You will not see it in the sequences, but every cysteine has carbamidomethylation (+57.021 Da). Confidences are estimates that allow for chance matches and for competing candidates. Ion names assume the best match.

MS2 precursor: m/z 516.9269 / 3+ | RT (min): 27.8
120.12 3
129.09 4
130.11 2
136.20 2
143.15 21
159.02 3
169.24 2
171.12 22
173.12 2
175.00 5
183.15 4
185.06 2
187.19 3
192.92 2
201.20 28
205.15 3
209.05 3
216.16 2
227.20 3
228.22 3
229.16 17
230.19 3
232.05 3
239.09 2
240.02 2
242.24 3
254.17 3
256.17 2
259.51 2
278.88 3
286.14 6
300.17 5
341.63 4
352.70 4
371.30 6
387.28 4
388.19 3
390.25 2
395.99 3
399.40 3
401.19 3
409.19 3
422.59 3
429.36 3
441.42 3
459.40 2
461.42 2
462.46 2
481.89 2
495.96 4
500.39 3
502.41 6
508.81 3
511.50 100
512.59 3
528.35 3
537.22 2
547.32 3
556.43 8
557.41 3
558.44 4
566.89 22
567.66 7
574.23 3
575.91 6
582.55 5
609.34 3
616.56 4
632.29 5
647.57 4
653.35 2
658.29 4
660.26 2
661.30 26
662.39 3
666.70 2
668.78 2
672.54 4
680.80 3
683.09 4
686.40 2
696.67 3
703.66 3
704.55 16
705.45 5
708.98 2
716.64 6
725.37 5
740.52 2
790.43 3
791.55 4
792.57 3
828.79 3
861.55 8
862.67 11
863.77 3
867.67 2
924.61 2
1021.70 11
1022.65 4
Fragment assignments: 136.20 (imm(Y)) | 201.20 (a2) | 229.16 (b2) | 390.25 (y3) | 399.40 (b4) | 511.50 (y10++) | 528.35 (b5) | 566.89 (y11-H2O++) | 661.30 (y13++) | 704.55 (y7) | 705.45 (y7 13C) | 924.61 (y9) | 1021.70 (y10) | 1022.65 (y10 13C)
Best candidate: VEGIEPGYGEGASKR
Confidence: very strong
Modified residues: none
Formula: C66H105N19O24
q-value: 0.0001
Protein match: Ribonuclease 3 (rnc, A0A1P8QUP5)
Location: 215-229
Neutral mass: 1547.759 Da

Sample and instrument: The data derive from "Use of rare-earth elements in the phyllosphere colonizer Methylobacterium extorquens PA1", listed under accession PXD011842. Organism: Methylorubrum extorquens PA1. Conditions of this sample: strain: PA1; material: bacterial cells. Proteins were cut into peptides with trypsin. Fragmentation by HCD; spectra measured on Orbitrap Fusion. The fragment scans are low resolution (about ±0.5 m/z).